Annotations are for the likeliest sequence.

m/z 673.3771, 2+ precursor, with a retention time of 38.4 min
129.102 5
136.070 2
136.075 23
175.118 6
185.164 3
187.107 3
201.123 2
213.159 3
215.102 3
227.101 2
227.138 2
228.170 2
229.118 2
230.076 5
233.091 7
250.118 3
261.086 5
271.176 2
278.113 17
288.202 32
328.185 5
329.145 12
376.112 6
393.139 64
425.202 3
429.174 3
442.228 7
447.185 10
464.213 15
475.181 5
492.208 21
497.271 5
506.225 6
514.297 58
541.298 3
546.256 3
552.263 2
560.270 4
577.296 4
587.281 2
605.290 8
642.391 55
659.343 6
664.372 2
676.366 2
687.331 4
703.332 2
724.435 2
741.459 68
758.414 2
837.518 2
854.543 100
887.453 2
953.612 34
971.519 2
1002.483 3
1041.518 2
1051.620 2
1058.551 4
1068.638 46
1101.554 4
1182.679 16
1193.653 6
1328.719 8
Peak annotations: 175.12 (y1 +R), 288.20 (y2 +I), 514.30 (y4 +PE), 642.39 (y5 +K), 741.46 (y6 +V), 854.54 (y7 +L), 953.61 (y8 +V), 1068.64 (y9 +D), 1182.68 (y10 +N), 278.11 (b2 +YN), 393.14 (b3 +D), 492.21 (b4 +V), 605.29 (b5 +L), 1058.55 (b9), 271.18 (y2-NH3), 497.27 (y4-NH3), 724.44 (y6-NH3), 837.52 (y7-NH3), 1051.62 (y9-NH3), 261.09 (b2-NH3), 376.11 (b3-NH3), 475.18 (b4-NH3), 587.28 (b5-H2O), 687.33 (b6-NH3), 1041.52 (b9-NH3), 250.12 (a2), 464.21 (a4), 577.30 (a5), 664.37 (prec-H2O 2+), 185.16 (internal-VL-CO), 187.11 (internal-DV-CO), 213.16 (internal-VL), 215.10 (internal-DV), 227.10 (internal-PE), 228.17 (internal-VK), 230.08 (internal-ND), 328.19 (internal-DVL), 329.15 (internal-NDV), 442.23 (internal-NDVL), 136.08 (imm Y)
Likeliest peptide: YNDVLVKPEIR
Estimated probability: 99%
Mods: none; Precursor mass error: -0.4 ppm; Share of listed intensity explained: 88%; Bonds covered: 9 of 10; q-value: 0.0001; Protein: Tryptophan--tRNA ligase (trpS, P67592); Protein positions: 166-176; Neutral mass: 1344.740 Da

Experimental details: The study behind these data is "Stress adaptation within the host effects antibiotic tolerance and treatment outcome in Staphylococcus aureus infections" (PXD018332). The sample analysed here came from Staphylococcus aureus. Recorded for this sample: extract: insoluble protein fraction, trypsin digest. The protein sample was treated with trypsin for digestion. The mass spectrometer was Q Exactive.